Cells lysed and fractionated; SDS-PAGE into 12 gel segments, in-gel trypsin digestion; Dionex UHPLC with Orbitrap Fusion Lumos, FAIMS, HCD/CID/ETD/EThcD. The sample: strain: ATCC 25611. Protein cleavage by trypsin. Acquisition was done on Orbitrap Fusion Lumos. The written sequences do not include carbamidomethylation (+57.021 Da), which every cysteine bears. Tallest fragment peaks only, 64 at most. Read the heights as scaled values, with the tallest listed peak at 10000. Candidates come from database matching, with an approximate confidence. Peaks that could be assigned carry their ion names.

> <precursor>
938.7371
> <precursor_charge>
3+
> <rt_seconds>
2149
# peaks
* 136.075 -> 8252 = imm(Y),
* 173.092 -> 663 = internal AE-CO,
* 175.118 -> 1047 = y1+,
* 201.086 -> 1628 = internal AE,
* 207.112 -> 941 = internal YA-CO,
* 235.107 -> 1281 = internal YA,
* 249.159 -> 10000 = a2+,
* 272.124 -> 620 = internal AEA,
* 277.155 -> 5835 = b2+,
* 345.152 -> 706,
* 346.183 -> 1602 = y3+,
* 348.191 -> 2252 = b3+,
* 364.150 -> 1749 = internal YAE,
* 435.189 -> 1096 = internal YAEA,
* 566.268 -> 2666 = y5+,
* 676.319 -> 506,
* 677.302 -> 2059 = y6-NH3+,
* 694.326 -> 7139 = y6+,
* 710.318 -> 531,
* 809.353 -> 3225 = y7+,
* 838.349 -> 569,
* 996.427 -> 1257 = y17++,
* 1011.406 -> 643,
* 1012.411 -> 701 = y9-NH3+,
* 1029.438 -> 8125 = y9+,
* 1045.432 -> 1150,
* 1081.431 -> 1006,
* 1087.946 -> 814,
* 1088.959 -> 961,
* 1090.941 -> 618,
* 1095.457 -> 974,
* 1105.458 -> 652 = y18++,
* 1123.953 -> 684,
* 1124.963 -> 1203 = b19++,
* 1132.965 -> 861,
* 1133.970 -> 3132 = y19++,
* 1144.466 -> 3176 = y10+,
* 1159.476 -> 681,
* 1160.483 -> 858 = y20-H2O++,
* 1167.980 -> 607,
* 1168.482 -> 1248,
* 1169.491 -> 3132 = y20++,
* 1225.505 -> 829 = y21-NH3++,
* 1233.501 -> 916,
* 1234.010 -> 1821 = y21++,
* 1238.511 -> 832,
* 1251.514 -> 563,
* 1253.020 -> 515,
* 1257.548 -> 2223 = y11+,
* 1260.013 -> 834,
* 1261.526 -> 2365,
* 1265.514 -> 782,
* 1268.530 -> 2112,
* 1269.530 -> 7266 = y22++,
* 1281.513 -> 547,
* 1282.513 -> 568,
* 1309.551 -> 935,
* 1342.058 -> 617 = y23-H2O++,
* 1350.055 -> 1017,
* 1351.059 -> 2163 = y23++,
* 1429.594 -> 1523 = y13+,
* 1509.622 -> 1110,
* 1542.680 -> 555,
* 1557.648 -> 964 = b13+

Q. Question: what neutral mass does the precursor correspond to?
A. From (m/z − 1.00728) × 3 we get 2813.189 Da.

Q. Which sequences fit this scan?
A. IYAEAGW[Dioxidation]NRYEGDLDGYDQGYGNR 90%

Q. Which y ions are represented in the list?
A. y1, y3, y5, y6, y7, y9, y10, y11, y13, y17, y18, y19, y20, y21, y22 and y23.